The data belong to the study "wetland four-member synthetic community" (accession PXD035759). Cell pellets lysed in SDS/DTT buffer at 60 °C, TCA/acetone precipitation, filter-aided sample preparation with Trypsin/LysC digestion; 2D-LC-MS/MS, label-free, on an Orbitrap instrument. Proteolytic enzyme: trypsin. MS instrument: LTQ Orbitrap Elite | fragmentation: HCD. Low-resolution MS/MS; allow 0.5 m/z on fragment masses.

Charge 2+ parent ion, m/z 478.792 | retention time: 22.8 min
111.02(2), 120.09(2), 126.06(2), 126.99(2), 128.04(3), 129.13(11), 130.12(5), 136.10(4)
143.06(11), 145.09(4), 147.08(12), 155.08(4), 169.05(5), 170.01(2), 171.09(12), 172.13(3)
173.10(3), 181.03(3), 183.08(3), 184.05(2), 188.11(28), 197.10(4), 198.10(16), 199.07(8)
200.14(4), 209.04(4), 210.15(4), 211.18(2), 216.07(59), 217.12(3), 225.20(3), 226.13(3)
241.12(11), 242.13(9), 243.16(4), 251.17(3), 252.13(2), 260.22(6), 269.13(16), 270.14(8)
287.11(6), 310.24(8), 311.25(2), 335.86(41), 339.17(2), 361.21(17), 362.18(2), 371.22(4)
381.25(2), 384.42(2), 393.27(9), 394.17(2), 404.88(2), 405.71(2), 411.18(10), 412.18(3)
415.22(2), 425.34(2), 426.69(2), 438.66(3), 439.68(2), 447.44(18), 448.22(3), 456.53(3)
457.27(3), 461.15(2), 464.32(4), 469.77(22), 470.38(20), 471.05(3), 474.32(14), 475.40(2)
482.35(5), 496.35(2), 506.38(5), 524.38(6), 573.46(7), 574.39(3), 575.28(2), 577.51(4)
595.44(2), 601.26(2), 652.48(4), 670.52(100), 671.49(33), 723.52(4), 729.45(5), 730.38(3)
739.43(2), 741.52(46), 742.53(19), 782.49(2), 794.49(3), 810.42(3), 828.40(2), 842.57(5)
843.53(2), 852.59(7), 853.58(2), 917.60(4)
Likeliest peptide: NTAPVLTLK - 99%
Mods: none
Elemental formula: C43H77N11O13
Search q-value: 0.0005
Species: Ruminiclostridium cellulolyticum
Observed mass: 955.569 Da
Termini: one end was not made by the enzyme
Marked peaks: 670.52 -> y6, 216.07 -> b2, 741.52 -> y7, 335.86 -> y6^2, 671.49 -> y6 M+1, 188.11 -> a2, 469.77 -> precursor-H2O^2, 742.53 -> y7 M+1, 361.21 -> y3, 198.10 -> b2-H2O, 269.13 -> b3-H2O, 474.32 -> y4, 147.08 -> y1, 129.13 -> y1-H2O, 573.46 -> y5, 287.11 -> b3, 260.22 -> y2, 842.57 -> y8, 652.48 -> y6-H2O, 723.52 -> y7-H2O, 574.39 -> y5 M+1, 810.42 -> b8, 457.27 -> y4-NH3, 362.18 -> y3 M+1, 475.40 -> y4 M+1, 843.53 -> y8 M+1